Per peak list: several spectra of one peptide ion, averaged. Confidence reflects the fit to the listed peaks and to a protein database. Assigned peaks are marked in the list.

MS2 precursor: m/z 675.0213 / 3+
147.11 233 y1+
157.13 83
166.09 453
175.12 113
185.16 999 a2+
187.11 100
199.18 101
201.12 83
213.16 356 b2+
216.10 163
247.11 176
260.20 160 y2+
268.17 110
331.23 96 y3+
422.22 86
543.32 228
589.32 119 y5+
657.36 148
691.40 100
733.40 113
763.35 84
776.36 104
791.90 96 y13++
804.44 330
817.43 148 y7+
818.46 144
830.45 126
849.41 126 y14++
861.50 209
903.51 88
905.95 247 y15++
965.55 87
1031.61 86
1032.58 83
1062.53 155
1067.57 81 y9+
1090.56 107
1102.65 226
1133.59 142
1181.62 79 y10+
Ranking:
#1 VIIDTYHNHILDEEAIK - firm
Mods: none | Molecular formula: C91H143N23O29 | Calculated mass: 2022.0422 Da | Protein match: Transcriptional regulator GadE (gadE, P63204) | Protein positions: 43-59 | Stretches of unproven order: V1-I2, T5-H7, H9-I10, L11-D12

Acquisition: The specimen is from Escherichia coli. How were the ions fragmented? By HCD.